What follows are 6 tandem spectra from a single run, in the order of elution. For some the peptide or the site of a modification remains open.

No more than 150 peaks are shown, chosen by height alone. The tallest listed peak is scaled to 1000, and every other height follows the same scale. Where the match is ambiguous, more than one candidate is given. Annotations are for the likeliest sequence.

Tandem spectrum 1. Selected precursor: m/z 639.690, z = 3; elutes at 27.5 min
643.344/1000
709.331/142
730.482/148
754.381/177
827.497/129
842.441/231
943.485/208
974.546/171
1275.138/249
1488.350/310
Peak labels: 643.344 [y6], 842.441 [y8 +AQ], 943.485 [y9 +T], 827.497 [b9], 754.381 [y7-NH3]
Sequence: IIKGTVASGFTAQPNGEVK (prob. 0.60)

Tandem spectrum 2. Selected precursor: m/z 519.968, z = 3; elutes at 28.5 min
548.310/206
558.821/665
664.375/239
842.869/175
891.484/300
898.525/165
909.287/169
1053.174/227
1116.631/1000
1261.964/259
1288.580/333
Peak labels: 548.310 [y5], 891.484 [y8 +ETI], 1116.631 [y10 +PK], 558.821 [y10^2]
Sequence: TLQVPKETINSISK (prob. 0.60)

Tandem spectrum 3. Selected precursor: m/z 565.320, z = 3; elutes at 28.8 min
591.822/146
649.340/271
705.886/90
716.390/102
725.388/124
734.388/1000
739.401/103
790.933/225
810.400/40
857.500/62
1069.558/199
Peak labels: 739.401 [y6], 1069.558 [y9 +DSK], 591.822 [y10^2 +I], 649.340 [y11^2 +D], 705.886 [y12^2 +I], 734.388 [y13^2 +G], 790.933 [y14^2 +I], 725.388 [y13-H2O^2]
Sequence: IIGIDIDSKKYETAK (prob. 0.99)
Mods: none | Bond coverage: 7 of 14

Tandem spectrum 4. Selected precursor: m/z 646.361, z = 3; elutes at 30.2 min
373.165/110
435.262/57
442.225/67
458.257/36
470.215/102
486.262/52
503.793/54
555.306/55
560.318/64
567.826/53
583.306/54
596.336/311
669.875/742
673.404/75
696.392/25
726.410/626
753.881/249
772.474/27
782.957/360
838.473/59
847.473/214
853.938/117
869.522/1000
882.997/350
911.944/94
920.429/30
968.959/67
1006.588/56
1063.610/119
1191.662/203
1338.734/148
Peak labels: 560.318 [y4], 673.404 [y5 +I], 772.474 [y6 +V], 869.522 [y7 +P], 435.262 [y7^2], 1006.588 [y8 +H], 503.793 [y8^2], 1063.610 [y9 +G], 567.826 [y10^2 +A], 1191.662 [y11 +G], 596.336 [y11^2], 1338.734 [y12 +F], 669.875 [y12^2], 726.410 [y13^2 +L], 782.957 [y14^2 +L], 847.473 [y15^2 +E], 882.997 [y16^2 +A], 486.262 [b5], 583.306 [b12^2], 838.473 [y15-H2O^2]
Sequence: ATAELLFGAGHPVIKEQR (prob. 0.99)
Mods: none | Bond coverage: 13 of 17

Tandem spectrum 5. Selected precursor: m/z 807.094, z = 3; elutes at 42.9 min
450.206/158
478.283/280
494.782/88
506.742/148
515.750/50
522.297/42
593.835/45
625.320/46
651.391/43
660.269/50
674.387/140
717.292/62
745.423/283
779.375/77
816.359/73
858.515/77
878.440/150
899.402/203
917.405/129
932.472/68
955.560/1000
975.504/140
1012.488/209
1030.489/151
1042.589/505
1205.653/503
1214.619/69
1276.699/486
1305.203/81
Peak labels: 674.387 [y7], 745.423 [y8 +A], 858.515 [y9 +I], 955.560 [y10 +P], 478.283 [y10^2], 1042.589 [y11 +S], 1205.653 [y12 +Y], 1276.699 [y13 +A], 660.269 [b6], 717.292 [b7 +G], 816.359 [b8 +V], 917.405 [b9 +T], 1030.489 [b10 +L], 1214.619 [b12 +IA], 899.402 [b9-H2O], 1012.488 [b10-H2O]
Sequence: AAC[Carbamidomethyl]DELGVTLIAYSPIAQGALTGK (prob. 0.99)
Mods: carbamidomethylation on C3 | Bond coverage: 12 of 23

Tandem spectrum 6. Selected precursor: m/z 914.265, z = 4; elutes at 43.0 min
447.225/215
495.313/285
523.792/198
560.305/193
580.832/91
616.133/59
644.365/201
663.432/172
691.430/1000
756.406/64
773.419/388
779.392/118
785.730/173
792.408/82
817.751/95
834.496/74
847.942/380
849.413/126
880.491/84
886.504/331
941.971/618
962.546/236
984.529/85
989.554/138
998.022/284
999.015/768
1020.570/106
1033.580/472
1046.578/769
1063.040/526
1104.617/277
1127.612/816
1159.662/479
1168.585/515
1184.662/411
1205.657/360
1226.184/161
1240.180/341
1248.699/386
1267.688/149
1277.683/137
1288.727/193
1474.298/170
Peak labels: 447.225 [y4], 560.305 [y5 +L], 773.419 [y7 +NV], 886.504 [y8 +L], 1033.580 [y9 +F], 1104.617 [y10 +A], 1205.657 [y11 +T], 1127.612 [y21^2], 495.313 [b5], 691.430 [b7 +PV], 989.554 [b10 +PNS], 1046.578 [b11 +G], 523.792 [b11^2], 1159.662 [b12 +I], 644.365 [b13^2 +Q], 663.432 [a7]
Sequence: AGRPIPVPNSGIQISQLGHVKDLATAFLNVLGNEK (prob. 0.90)
Mods: none | Bond coverage: 14 of 34

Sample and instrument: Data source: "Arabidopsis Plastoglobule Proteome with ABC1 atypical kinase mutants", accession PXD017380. Sample origin: Arabidopsis thaliana. The digesting enzyme was trypsin. These spectra were measured on Q Exactive.